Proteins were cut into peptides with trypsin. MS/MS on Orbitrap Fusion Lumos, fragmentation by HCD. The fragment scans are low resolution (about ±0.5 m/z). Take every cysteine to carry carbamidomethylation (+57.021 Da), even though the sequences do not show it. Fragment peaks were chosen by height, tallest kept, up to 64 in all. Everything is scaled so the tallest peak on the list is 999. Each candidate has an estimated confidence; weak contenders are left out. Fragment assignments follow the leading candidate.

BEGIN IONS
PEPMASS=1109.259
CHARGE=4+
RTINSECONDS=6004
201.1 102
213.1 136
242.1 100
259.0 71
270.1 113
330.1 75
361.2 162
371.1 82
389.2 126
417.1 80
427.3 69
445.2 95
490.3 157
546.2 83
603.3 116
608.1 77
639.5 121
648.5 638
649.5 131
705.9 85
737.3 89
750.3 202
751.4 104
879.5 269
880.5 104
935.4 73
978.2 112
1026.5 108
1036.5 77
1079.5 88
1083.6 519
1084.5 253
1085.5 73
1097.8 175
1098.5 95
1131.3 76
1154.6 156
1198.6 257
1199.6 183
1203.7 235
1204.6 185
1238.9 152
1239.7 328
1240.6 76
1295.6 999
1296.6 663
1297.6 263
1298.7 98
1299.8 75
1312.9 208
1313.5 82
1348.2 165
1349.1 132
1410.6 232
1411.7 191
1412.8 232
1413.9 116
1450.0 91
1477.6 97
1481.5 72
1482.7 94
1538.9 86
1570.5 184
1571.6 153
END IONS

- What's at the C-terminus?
  Residue: lysine (K).

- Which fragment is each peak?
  [(1295.6, "y11"), (1296.6, "y11 M+1"), (648.5, "y11^2"), (1083.6, "y9"), (879.5, "y7"), (1198.6, "y10"), (1084.5, "y9 M+1"), (1203.7, "b20^2"), (1412.8, "b24^2"), (1410.6, "y12"), (1312.9, "b22^2"), (750.3, "y6"), (1411.7, "y12 M+1"), (1570.5, "b27^2"), (1199.6, "y10 M+1"), (1348.2, "b23^2"), (361.2, "y3"), (490.3, "y4"), (1238.9, "b21^2"), (603.3, "y5"), (1026.5, "y8"), (880.5, "y7 M+1"), (751.4, "y6 M+1"), (242.1, "b2"), (1477.6, "b25^2"), (1079.5, "b9"), (705.9, "y12^2")]

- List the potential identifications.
  LKPESMYETWEDDM(ox)DGIHIVAFAEEADPDGFEFLETLK
Certainty: probable, 90%
Also possible: LKPESM(ox)YETWEDDMDGIHIVAFAEEADPDGFEFLETLK [outside chance, 5%]
The peaks do not settle the modification site.

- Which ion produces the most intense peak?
  That's y11 at m/z 1295.6, in other words the last 11 residues (PDGFEFLETLK), charge 1+.

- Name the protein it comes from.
  Calsequestrin-1 (CASQ1, P31415), residues 267 to 304.

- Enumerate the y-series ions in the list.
  y3, y4, y5, y6, y7, y8, y9, y10, y11 and y12.

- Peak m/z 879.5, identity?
  The ion at m/z 879.5 is y7, corresponding to the last 7 residues (EFLETLK), charge 1+.